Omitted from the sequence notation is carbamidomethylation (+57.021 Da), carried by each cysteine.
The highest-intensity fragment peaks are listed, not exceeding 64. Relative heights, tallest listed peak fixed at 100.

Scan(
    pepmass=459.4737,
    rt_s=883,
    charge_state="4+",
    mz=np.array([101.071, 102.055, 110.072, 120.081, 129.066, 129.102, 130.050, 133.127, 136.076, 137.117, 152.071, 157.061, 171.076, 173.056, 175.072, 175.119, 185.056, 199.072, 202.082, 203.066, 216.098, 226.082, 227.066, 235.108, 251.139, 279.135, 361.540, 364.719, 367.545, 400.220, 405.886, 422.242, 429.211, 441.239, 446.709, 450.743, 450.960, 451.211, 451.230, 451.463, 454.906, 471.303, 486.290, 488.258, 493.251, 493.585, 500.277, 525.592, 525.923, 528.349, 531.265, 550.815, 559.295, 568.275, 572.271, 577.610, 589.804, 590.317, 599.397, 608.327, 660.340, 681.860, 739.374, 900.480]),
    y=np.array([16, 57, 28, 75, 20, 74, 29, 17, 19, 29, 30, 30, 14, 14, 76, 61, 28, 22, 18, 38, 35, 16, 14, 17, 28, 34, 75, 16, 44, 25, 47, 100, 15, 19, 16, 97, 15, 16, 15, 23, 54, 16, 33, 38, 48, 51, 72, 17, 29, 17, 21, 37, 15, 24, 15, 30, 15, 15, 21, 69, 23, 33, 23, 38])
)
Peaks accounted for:
175.119 → y1 +R
471.303 → y4 +PAK
422.242 → y7²⁺ +SER
486.290 → y8²⁺ +K
550.815 → y9²⁺ +E
367.545 → y9³⁺
608.327 → y10²⁺ +D
405.886 → y10³⁺
681.860 → y11²⁺ +F
454.906 → y11³⁺
739.374 → y12²⁺ +D
493.251 → y12³⁺
531.265 → y13³⁺ +N
226.082 → b2-H2O
227.066 → b2-NH3
216.098 → a2
102.055 → imm. E
120.081 → imm. F
493.585 → y12³⁺+i
Leading candidate: NENDFDEKSERPAKR
Certainty: confident
Not ruled out: -
PTMs: none; Intensity explained: 39%; Bond coverage: 9 of 14; Protein: Mesoderm induction early response protein 1 (MIER1, Q8N108); Location: 464-478; Organism: Homo sapiens; Neutral mass: 1833.866 Da; Stretches of unproven order: N1-E2, S9-R11, P12-K14

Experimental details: In terms of species, the sample is from Homo sapiens. Experimental condition: extract: whole proteome; method: triplex SILAC (light/medium/heavy), basic reversed-phase fractionation, Q Exactive; silac mix: light DMSO, medium lenalidomide 1 uM, heavy lenalidomide 10 uM; fraction: 04. Proteins were digested with trypsin. For these spectra the fragmentation method was HCD.